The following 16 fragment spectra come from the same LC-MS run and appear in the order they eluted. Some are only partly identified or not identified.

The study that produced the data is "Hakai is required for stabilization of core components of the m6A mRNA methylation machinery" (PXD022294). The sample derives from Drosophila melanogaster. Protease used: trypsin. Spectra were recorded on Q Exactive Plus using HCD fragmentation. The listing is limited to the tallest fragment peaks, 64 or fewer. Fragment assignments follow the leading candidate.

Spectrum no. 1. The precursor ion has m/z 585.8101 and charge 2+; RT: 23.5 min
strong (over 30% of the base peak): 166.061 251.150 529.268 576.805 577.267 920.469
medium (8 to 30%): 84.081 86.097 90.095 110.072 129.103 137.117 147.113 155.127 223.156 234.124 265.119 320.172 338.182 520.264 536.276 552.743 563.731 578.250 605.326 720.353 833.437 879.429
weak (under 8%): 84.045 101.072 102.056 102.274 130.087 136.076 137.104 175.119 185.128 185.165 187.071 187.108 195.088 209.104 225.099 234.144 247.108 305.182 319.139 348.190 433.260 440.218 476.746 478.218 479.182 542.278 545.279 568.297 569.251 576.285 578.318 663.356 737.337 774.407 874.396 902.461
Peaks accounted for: 147.113 -> y1 +K, 234.144 -> y2 +S, 305.182 -> y3 +A, 605.326 -> y6 +ATQ, 720.353 -> y7 +N[Deamidated], 833.437 -> y8 +I, 920.469 -> y9 +S, 529.268 -> y10^2 +H, 251.150 -> b2 +IH, 338.182 -> b3 +S, 129.103 -> y1-H2O, 130.087 -> y1-NH3, 902.461 -> y9-H2O, 520.264 -> y10-H2O^2, 320.172 -> b3-H2O, 433.260 -> b4-H2O, 223.156 -> a2, 576.805 -> parent-H2O^2, 187.071 -> N[Deamidated]A internal, 225.099 -> HS internal, 84.045 -> imm. Q-NH3, 84.081 -> imm. K-NH3, 86.097 -> imm. L/I, 101.072 -> imm. Q, 110.072 -> imm. H
Putative IDs:
1) IHSIN[Deamidated]ATQASK (0.95)
Modified residues: deamidation on N5
Precursor mass error: +1.4 ppm
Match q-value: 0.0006

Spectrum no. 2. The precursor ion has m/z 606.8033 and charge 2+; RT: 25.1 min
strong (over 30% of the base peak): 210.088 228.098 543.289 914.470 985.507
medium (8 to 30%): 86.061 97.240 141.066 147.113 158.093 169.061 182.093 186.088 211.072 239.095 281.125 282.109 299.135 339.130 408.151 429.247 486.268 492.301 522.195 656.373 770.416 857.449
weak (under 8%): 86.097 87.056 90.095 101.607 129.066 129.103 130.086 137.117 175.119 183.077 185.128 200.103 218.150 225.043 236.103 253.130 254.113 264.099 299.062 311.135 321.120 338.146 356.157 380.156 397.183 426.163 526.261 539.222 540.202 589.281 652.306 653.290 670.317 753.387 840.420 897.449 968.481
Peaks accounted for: none
Putative IDs: unassigned

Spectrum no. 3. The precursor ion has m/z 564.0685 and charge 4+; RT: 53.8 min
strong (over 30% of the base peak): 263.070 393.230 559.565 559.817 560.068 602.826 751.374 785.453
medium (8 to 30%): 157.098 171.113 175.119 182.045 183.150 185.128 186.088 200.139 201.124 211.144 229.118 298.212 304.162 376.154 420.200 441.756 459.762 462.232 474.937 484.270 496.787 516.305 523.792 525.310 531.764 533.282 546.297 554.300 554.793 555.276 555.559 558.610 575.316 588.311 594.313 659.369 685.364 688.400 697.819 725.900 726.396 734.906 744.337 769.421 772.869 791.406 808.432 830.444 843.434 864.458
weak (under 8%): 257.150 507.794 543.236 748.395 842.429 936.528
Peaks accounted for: 175.119 -> y1 +R, 304.162 -> y2 +Q[Deamidated], 462.232 -> y4 +TG, 575.316 -> y5 +L, 688.400 -> y6 +L, 785.453 -> y7 +P, 393.230 -> y7^2, 554.300 -> y10^2 +ANH, 602.826 -> y11^2 +P, 659.369 -> y12^2 +L, 507.794 -> y18^4, 808.432 -> b7, 936.528 -> b8 +K, 525.310 -> b9^2 +L, 734.906 -> b13^2, 594.313 -> y11-NH3^2, 791.406 -> b7-NH3, 459.762 -> b8-H2O^2, 516.305 -> b9-H2O^2, 725.900 -> b13-H2O^2, 726.396 -> b13-NH3^2, 559.565 -> parent-H2O^4, 559.817 -> parent-NH3^4, 183.150 -> LP-CO internal, 186.088 -> AN internal, 201.124 -> VT internal, 211.144 -> LP internal, 420.200 -> PANH internal, 560.068 -> parent-NH3^4 M+1
Putative IDs:
1) QPRPVTEKLPANHPLLTGQ[Deamidated]R (0.98)
Modified residues: deamidation on Q19
Precursor mass error: +2.6 ppm
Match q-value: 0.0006

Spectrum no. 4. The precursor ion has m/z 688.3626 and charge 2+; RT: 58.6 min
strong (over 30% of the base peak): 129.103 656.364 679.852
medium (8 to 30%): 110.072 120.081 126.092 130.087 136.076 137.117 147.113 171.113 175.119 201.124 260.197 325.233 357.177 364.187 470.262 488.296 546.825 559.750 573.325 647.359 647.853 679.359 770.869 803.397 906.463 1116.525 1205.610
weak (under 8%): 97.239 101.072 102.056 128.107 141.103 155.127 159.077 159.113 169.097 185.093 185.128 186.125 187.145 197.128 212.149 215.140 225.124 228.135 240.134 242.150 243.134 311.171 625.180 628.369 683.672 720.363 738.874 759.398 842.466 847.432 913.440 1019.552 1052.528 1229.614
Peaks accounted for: 147.113 -> y1 +K, 260.197 -> y2 +I, 573.325 -> y5 +PSE, 720.363 -> y6 +M[Oxidation], 906.463 -> y8 +SV, 1019.552 -> y9 +L, 1205.610 -> y11 +GE, 171.113 -> b1 +[Acetyl]-K, 228.135 -> b2 +G, 357.177 -> b3 +E, 470.262 -> b4 +L, 656.364 -> b6 +SV, 803.397 -> b7 +M[Oxidation], 1116.525 -> b10 +PSE, 1229.614 -> b11 +I, 129.103 -> y1-H2O, 130.087 -> y1-NH3, 842.466 -> y8-CH4SO, 1052.528 -> b10-CH4SO, 628.369 -> a6, 679.359 -> parent-H2O^2, 679.852 -> parent-NH3^2, 185.093 -> PS internal, 201.124 -> LS internal, 215.140 -> EL-CO internal, 225.124 -> EL-H2O internal, 243.134 -> EL internal, 102.056 -> imm. E
Putative IDs:
1) [Acetyl]-KGELSVM[Oxidation]PSEIK (0.90)
Modified residues: acetylation on the N-terminus and oxidation on M7
Precursor mass error: +3.0 ppm
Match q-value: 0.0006

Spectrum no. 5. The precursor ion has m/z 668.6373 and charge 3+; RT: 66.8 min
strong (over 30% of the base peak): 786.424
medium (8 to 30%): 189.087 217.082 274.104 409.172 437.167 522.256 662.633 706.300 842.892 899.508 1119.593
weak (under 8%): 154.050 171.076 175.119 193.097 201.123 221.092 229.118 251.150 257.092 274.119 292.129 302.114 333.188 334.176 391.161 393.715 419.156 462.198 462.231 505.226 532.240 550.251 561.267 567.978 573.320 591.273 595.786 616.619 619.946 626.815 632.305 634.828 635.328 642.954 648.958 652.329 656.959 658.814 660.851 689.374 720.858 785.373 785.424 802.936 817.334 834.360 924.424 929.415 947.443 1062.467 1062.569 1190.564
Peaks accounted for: 175.119 -> y1 +R, 333.188 -> y3 +SA, 462.231 -> y4 +E, 591.273 -> y5 +E, 706.300 -> y6 +D, 834.360 -> y7 +Q, 947.443 -> y8 +L, 1062.467 -> y9 +D, 1190.564 -> y10 +K, 595.786 -> y10^2, 652.329 -> y11^2 +L, 720.858 -> y12^2 +H, 785.373 -> y13^2 +E, 842.892 -> y14^2 +D, 924.424 -> y15^2 +Y, 616.619 -> y15^3, 817.334 -> y7-NH3, 409.172 -> y7-NH3^2, 302.114 -> b2-H2O, 292.129 -> a2, 662.633 -> parent-H2O^3
Putative IDs:
1) [Acetyl]-NYDEHLKDLQDEESAR (0.85)
2) something unlisted (0.15)
Modified residues: acetylation on the N-terminus
Precursor mass error: +1.6 ppm
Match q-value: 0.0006

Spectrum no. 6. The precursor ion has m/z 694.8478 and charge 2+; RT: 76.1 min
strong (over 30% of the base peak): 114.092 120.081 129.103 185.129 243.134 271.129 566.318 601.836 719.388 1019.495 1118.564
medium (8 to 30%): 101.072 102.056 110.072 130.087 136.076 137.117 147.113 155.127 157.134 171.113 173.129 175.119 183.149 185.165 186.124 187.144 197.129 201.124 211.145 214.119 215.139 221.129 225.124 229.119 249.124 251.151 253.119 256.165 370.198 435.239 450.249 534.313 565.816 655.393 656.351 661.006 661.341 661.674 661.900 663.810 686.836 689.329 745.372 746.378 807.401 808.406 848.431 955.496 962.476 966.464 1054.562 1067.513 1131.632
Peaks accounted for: 175.119 -> y1 +R, 435.239 -> y3 +M[Oxidation]L, 534.313 -> y4 +V, 719.388 -> y6 +GQ, 848.431 -> y7 +E, 962.476 -> y8 +N, 1019.495 -> y9 +G, 1118.564 -> y10 +V, 271.129 -> b2 +[Acetyl]-VE, 370.198 -> b3 +V, 655.393 -> y6-CH4SO, 955.496 -> y9-CH4SO, 1054.562 -> y10-CH4SO, 253.119 -> b2-H2O, 114.092 -> a1, 243.134 -> a2, 101.072 -> imm. Q, 102.056 -> imm. E
Putative IDs:
1) [Acetyl]-VEVGNEGQVM[Oxidation]LR (0.85)
2) something unlisted (0.15)
Modified residues: acetylation on the N-terminus and oxidation on M10
Precursor mass error: +3.2 ppm
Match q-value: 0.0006

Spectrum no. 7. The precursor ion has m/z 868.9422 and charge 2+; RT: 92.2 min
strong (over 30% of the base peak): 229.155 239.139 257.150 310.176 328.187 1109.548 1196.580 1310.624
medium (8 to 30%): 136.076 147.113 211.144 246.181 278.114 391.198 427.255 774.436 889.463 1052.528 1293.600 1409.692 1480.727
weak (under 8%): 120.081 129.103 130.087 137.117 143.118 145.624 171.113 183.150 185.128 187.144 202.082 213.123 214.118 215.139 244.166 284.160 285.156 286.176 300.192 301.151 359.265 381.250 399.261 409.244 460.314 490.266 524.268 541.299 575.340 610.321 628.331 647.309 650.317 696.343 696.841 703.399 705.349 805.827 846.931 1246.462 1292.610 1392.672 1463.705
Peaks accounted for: 147.113 -> y1 +K, 246.181 -> y2 +V, 359.265 -> y3 +I, 460.314 -> y4 +T, 575.340 -> y5 +D, 703.399 -> y6 +Q, 774.436 -> y7 +A, 889.463 -> y8 +D, 1052.528 -> y9 +Y, 1109.548 -> y10 +G, 1196.580 -> y11 +S, 1310.624 -> y12 +N, 1409.692 -> y13 +V, 705.349 -> y13^2, 1480.727 -> y14 +A, 257.150 -> b2 +[Acetyl]-TL, 328.187 -> b3 +A, 427.255 -> b4 +V, 541.299 -> b5 +N, 628.331 -> b6 +S, 129.103 -> y1-H2O, 130.087 -> y1-NH3, 1292.610 -> y12-H2O, 1293.600 -> y12-NH3, 1392.672 -> y13-NH3, 696.343 -> y13-H2O^2, 696.841 -> y13-NH3^2, 1463.705 -> y14-NH3, 239.139 -> b2-H2O, 310.176 -> b3-H2O, 409.244 -> b4-H2O, 524.268 -> b5-NH3, 610.321 -> b6-H2O, 229.155 -> a2, 300.192 -> a3, 399.261 -> a4, 143.118 -> AV-CO internal, 171.113 -> AV internal, 185.128 -> LA internal, 187.144 -> TI-CO internal, 202.082 -> NS internal, 214.118 -> VN internal, 215.139 -> TI internal, 285.156 -> AVN internal, 301.151 -> VNS internal, 136.076 -> imm. Y
Putative IDs:
1) [Acetyl]-TLAVNSGYDAQDTIVK (0.50)
2) something unlisted (0.50)

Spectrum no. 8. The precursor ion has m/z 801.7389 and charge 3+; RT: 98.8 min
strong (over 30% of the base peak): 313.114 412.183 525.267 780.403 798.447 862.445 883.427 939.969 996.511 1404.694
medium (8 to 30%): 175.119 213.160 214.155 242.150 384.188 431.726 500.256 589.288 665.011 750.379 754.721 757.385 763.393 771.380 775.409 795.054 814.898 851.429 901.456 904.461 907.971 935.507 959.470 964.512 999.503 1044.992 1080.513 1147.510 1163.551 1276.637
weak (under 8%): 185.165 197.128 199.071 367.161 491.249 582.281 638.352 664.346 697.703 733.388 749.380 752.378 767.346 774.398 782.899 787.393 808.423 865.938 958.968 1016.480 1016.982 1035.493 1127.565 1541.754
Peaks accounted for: 175.119 -> y1 +R, 664.346 -> y6, 862.445 -> y8 +PT, 431.726 -> y8^2, 999.503 -> y9 +H, 500.256 -> y9^2, 1127.565 -> y10 +Q, 750.379 -> y13^2 +MQI, 814.898 -> y14^2 +E, 883.427 -> y15^2 +H, 939.969 -> y16^2 +L, 996.511 -> y17^2 +L, 697.703 -> y18^3 +V, 754.721 -> y20^3 +GN, 199.071 -> b2 +[Delta:H(2)C(2)]-DG, 313.114 -> b3 +N, 412.183 -> b4 +V, 525.267 -> b5 +L, 638.352 -> b6 +L, 775.409 -> b7 +H, 1035.493 -> b9 +EM, 1163.551 -> b10 +Q, 582.281 -> b10^2, 1276.637 -> b11 +I, 1404.694 -> b12 +Q, 1541.754 -> b13 +H, 771.380 -> b13^2, 798.447 -> y8-CH4SO, 935.507 -> y9-CH4SO, 491.249 -> y9-H2O^2, 782.899 -> y14-CH4SO^2, 851.429 -> y15-CH4SO^2, 907.971 -> y16-CH4SO^2, 964.512 -> y17-CH4SO^2, 384.188 -> a4, 780.403 -> parent-CH4SO^3, 185.165 -> VL-CO internal, 213.160 -> VL internal, 214.155 -> QI-CO internal, 242.150 -> QI internal
Putative IDs:
1) [Delta:H(2)C(2)]-DGNVLLHEMQIQHPTASM[Oxidation]IAR (0.65)
2) something unlisted (0.35)

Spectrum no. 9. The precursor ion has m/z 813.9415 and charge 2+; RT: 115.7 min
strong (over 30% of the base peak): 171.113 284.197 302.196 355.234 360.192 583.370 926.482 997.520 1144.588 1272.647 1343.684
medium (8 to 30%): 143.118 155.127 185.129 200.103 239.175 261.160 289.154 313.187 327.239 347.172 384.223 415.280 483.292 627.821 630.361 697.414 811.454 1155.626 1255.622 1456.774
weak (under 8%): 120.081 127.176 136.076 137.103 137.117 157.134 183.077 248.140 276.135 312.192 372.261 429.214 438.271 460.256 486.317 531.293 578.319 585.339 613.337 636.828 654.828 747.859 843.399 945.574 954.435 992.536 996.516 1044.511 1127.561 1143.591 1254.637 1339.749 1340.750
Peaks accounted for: 155.127 -> y1 +K[Label:13C(6)15N(2)], 302.196 -> y2 +F, 415.280 -> y3 +L, 486.317 -> y4 +A, 583.370 -> y5 +P, 697.414 -> y6 +N, 811.454 -> y7 +N, 926.482 -> y8 +D, 997.520 -> y9 +A, 1144.588 -> y10 +F, 1272.647 -> y11 +Q, 636.828 -> y11^2, 1343.684 -> y12 +A, 1456.774 -> y13 +L, 171.113 -> b2 +AV, 284.197 -> b3 +L, 355.234 -> b4 +A, 483.292 -> b5 +Q, 630.361 -> b6 +F, 1044.511 -> b10, 137.117 -> y1-H2O, 1127.561 -> y10-NH3, 1254.637 -> y11-H2O, 1255.622 -> y11-NH3, 627.821 -> y11-H2O^2, 613.337 -> b6-NH3, 143.118 -> a2, 327.239 -> a4, 157.134 -> LA-CO internal, 185.129 -> LA internal, 200.103 -> AQ internal, 248.140 -> QF-CO internal, 261.160 -> LF internal, 276.135 -> QF internal, 313.187 -> LAQ internal, 347.172 -> AQF internal, 460.256 -> LAQF internal, 120.081 -> imm. F
Putative IDs:
1) AVLAQFADNNPALFK[Label:13C(6)15N(2)] (0.99)
Modified residues: a heavy SILAC label on K15
Precursor mass error: +1.7 ppm
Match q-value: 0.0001

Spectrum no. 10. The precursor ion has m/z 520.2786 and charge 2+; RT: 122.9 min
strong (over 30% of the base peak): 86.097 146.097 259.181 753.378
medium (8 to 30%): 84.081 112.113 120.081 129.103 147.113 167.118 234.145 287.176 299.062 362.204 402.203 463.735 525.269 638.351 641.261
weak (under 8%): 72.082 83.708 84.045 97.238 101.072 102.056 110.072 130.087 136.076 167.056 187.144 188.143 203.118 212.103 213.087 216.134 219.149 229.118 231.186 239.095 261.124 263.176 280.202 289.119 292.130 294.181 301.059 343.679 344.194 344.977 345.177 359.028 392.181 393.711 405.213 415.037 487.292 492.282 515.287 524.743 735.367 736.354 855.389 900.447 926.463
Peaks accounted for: 147.113 -> y1 +K, 234.145 -> y2 +S, 362.204 -> y3 +Q, 525.269 -> y4 +Y, 638.351 -> y5 +L, 753.378 -> y6 +D, 900.447 -> y7 +F, 287.176 -> b2 +[Delta:H(2)C(2)]-LF, 402.203 -> b3 +D, 515.287 -> b4 +L, 129.103 -> y1-H2O, 130.087 -> y1-NH3, 216.134 -> y2-H2O, 344.194 -> y3-H2O, 345.177 -> y3-NH3, 735.367 -> y6-H2O, 736.354 -> y6-NH3, 112.113 -> a1, 259.181 -> a2, 487.292 -> a4, 229.118 -> DL internal, 292.130 -> YQ internal, 392.181 -> DLY internal, 405.213 -> LYQ internal, 84.045 -> imm. Q-NH3, 84.081 -> imm. K-NH3, 86.097 -> imm. L/I, 101.072 -> imm. Q, 120.081 -> imm. F, 136.076 -> imm. Y
Putative IDs:
1) [Delta:H(2)C(2)]-LFDLYQSK (0.45)
2) something unlisted (0.55)

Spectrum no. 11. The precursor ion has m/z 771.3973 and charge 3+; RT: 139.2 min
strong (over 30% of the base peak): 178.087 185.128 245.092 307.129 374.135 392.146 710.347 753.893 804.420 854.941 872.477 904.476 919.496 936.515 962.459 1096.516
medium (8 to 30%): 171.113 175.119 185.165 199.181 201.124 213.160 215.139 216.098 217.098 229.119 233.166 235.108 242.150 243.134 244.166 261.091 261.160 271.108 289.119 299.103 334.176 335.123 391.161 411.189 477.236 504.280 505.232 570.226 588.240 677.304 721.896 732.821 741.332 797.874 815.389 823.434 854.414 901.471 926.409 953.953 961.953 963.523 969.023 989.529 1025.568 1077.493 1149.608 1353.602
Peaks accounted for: 504.280 -> y5, 1149.608 -> y10, 753.893 -> y13^2 +PM[Oxidation]L, 804.420 -> y14^2 +T, 854.941 -> y15^2 +T, 904.476 -> y16^2 +V, 989.529 -> y18^2 +GI, 335.123 -> b2 +[Acetyl]-EY, 392.146 -> b3 +G, 505.232 -> b4 +I, 721.896 -> y13-CH4SO^2, 872.477 -> y16-CH4SO^2, 374.135 -> b3-H2O, 307.129 -> a2, 477.236 -> a4, 242.150 -> VAA internal, 334.176 -> YGI internal
Putative IDs:
1) [Acetyl]-EYGIVTTPM[Oxidation]LHYFVVAANTK (0.40)
2) something unlisted (0.60)

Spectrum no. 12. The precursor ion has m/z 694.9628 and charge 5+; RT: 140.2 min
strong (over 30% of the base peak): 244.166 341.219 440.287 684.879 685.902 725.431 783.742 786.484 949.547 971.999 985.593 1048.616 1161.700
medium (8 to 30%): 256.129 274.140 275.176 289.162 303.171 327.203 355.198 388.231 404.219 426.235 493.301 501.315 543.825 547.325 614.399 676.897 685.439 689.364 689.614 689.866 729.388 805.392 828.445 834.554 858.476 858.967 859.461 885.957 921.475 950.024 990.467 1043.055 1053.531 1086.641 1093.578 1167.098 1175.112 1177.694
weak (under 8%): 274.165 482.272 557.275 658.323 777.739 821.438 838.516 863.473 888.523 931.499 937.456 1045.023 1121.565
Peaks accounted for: 244.166 -> y2 +PK, 725.431 -> y6, 838.516 -> y7 +I, 950.024 -> y17^2, 1043.055 -> y19^2 +AD, 1093.578 -> y20^2 +T, 729.388 -> y20^3, 1175.112 -> y21^2 +Y, 783.742 -> y21^3, 821.438 -> y22^3 +L, 274.140 -> b3 +TAT, 1121.565 -> b11, 256.129 -> b3-H2O, 355.198 -> b4-H2O, 426.235 -> b5-H2O, 557.275 -> b6-H2O, 658.323 -> b7-H2O, 805.392 -> b8-H2O, 990.467 -> b10-H2O, 482.272 -> PIRD internal
Putative IDs:
1) TATVAMTFANLYTADGQNHGLHGFLIPIRDPK via the M+1 peak (0.90)
Modified residues: none
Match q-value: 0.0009

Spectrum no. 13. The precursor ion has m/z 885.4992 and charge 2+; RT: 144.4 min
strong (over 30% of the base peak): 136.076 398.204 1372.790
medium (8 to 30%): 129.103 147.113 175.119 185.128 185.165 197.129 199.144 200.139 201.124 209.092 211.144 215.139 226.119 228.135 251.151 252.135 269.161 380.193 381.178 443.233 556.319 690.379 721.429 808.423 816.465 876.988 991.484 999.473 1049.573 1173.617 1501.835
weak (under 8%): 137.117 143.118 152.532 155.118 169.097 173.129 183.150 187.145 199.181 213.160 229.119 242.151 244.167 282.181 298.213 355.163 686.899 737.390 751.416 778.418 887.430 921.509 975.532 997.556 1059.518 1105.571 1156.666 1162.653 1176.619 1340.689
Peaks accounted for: 147.113 -> y1 +K, 737.390 -> y7, 808.423 -> y8 +A, 921.509 -> y9 +I, 1049.573 -> y10 +Q, 1162.653 -> y11 +I, 1372.790 -> y13 +PL, 686.899 -> y13^2, 1501.835 -> y14 +E, 751.416 -> y14^2, 269.161 -> b2 +[Delta:H(2)C(2)]-NK, 398.204 -> b3 +E, 721.429 -> b6 +PLI, 129.103 -> y1-H2O, 251.151 -> b2-H2O, 252.135 -> b2-NH3, 380.193 -> b3-H2O, 381.178 -> b3-NH3, 876.988 -> parent-NH3^2, 183.150 -> PL-CO internal, 185.128 -> IA internal, 187.145 -> TL-CO internal, 197.129 -> TL-H2O internal, 211.144 -> PL internal, 215.139 -> TL internal, 242.151 -> IQ internal
Putative IDs:
1) [Delta:H(2)C(2)]-NKEPLIQIAMTTLGSK (0.85)
2) something unlisted (0.15)
Modified residues: an acetaldehyde adduct on the N-terminus
Precursor mass error: +4.6 ppm
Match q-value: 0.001

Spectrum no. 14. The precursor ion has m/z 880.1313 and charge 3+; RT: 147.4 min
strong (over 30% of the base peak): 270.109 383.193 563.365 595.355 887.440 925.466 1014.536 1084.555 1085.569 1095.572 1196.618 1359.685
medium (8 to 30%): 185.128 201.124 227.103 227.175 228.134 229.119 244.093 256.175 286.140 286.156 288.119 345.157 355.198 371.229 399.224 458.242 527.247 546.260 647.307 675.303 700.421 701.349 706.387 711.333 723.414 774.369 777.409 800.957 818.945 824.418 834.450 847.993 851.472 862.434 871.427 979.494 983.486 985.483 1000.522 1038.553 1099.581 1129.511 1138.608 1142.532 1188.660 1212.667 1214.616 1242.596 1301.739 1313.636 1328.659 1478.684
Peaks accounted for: 256.175 -> y2 +TK[Label:13C(6)15N(2)], 595.355 -> y5 +PEL, 723.414 -> y6 +Q, 851.472 -> y7 +Q, 1014.536 -> y8 +Y, 1085.569 -> y9 +A, 1214.616 -> y10 +E, 1328.659 -> y11 +N, 286.140 -> b3 +LGD, 399.224 -> b4 +I, 985.483 -> b9, 1084.555 -> b10 +V, 706.387 -> y6-NH3, 834.450 -> y7-NH3, 818.945 -> y14-NH3^2, 371.229 -> a4
Putative IDs:
1) LGDILETNEVLLNEAYQQPELTK[Label:13C(6)15N(2)] (0.99)
Modified residues: a heavy SILAC label on K23
Precursor mass error: +3.5 ppm
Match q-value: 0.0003

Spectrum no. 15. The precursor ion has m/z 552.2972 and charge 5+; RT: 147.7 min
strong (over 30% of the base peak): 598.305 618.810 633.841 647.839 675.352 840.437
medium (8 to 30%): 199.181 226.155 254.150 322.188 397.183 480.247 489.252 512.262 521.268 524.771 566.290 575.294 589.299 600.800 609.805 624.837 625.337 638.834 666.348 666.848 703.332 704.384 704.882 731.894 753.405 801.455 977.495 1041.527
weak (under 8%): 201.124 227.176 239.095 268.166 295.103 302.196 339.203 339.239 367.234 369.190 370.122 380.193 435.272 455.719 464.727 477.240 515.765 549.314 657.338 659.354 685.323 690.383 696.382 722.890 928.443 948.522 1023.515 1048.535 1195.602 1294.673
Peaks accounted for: 322.188 -> y2 +FR, 435.272 -> y3 +I, 549.314 -> y4 +N, 696.382 -> y5 +F, 753.405 -> y6 +G, 840.437 -> y7 +S, 977.495 -> y8 +H, 489.252 -> y8^2, 1048.535 -> y9 +A, 524.771 -> y9^2, 575.294 -> y10^2 +T, 618.810 -> y11^2 +S, 675.352 -> y12^2 +L, 731.894 -> y13^2 +L, 380.193 -> b3 +ELH, 703.332 -> b5 +WH, 928.443 -> b7 +PQ, 464.727 -> b7^2, 1041.527 -> b8 +L, 521.268 -> b8^2, 1195.602 -> b10 +PG, 598.305 -> b10^2, 1294.673 -> b11 +V, 647.839 -> b11^2, 704.384 -> b12^2 +L, 480.247 -> y8-H2O^2, 515.765 -> y9-H2O^2, 566.290 -> y10-H2O^2, 609.805 -> y11-H2O^2, 666.348 -> y12-H2O^2, 722.890 -> y13-H2O^2, 685.323 -> b5-H2O, 455.719 -> b7-H2O^2, 1023.515 -> b8-H2O, 512.262 -> b8-H2O^2, 589.299 -> b10-H2O^2, 638.834 -> b11-H2O^2, 199.181 -> LL-CO internal, 201.124 -> LS internal, 227.176 -> LL internal, 254.150 -> PGV internal, 268.166 -> LPG internal, 339.203 -> PQL internal, 367.234 -> LPGV internal, 397.183 -> STAH internal, 666.848 -> y12-H2O^2 M+1, 704.882 -> b12^2 M+1
Putative IDs:
1) ELHWHPQLPGVLLSTAHSGFNIFR via the M+1 peak (0.99)
Modified residues: none
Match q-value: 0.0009

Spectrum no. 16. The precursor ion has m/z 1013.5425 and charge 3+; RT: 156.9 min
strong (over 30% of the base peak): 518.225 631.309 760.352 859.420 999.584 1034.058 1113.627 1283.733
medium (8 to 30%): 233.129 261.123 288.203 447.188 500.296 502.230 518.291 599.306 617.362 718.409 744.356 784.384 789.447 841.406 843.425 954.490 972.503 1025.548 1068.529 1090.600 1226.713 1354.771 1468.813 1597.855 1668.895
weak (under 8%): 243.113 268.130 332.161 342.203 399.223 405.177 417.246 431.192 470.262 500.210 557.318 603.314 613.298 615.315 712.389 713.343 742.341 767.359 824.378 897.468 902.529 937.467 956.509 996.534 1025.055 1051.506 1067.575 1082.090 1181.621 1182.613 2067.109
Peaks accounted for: 288.203 -> y2 +LR, 417.246 -> y3 +E, 518.291 -> y4 +T, 617.362 -> y5 +V, 718.409 -> y6 +T, 789.447 -> y7 +A, 902.529 -> y8 +I, 999.584 -> y9 +P, 500.296 -> y9^2, 1113.627 -> y10 +N, 557.318 -> y10^2, 1226.713 -> y11 +L, 1283.733 -> y12 +G, 1354.771 -> y13 +A, 1468.813 -> y14 +N, 1597.855 -> y15 +E, 1668.895 -> y16 +A, 2067.109 -> y20, 1034.058 -> y20^2, 1090.600 -> y21^2 +I, 261.123 -> b2 +[Acetyl]-AF, 332.161 -> b3 +A, 447.188 -> b4 +D, 518.225 -> b5 +A, 631.309 -> b6 +L, 760.352 -> b7 +E, 859.420 -> b8 +V, 972.503 -> b9 +I, 1025.055 -> y20-H2O^2, 1025.548 -> y20-NH3^2, 1082.090 -> y21-NH3^2, 243.113 -> b2-H2O, 500.210 -> b5-H2O, 613.298 -> b6-H2O, 742.341 -> b7-H2O, 841.406 -> b8-H2O, 954.490 -> b9-H2O, 233.129 -> a2, 603.314 -> a6, 342.203 -> LEV internal, 399.223 -> IPST internal, 405.177 -> FADA internal, 470.262 -> PSTLA internal, 599.306 -> PSTLAE internal
Putative IDs:
1) [Acetyl]-AFADALEVIPSTLAENAGLNPIATVTELR (0.85)
2) something unlisted (0.15)
Modified residues: acetylation on the N-terminus
Precursor mass error: +2.8 ppm
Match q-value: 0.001